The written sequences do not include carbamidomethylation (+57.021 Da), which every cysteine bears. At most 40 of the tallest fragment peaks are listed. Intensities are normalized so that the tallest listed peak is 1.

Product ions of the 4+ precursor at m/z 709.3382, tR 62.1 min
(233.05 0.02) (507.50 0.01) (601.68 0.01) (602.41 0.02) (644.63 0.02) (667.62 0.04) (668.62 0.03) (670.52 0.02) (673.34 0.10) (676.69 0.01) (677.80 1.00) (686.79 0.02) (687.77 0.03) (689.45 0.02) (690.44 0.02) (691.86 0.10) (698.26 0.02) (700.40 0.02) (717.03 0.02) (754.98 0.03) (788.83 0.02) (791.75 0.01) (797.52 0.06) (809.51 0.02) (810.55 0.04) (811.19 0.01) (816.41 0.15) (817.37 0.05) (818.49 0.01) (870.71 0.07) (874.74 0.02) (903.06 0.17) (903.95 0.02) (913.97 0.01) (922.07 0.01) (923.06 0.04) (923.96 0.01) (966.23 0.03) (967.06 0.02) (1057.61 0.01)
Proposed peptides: not identified

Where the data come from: Organism(s): Trypanosoma brucei brucei TREU927. Reduction (TCEP), alkylation (iodoacetamide), Lys-C and trypsin digestion, Sep-Pak tC18 cleanup; LC-MS/MS on LTQ Orbitrap Elite, 120,000 resolution MS1, ion trap fragmentation. Experimental condition: strain: TREU927; material: affinity-purified mitoribosomal small subunit assembly intermediate. The digesting enzyme was trypsin. The experiment used LTQ Orbitrap Elite as its mass spectrometer. Fragment masses are of low resolution, good to about 0.5 m/z.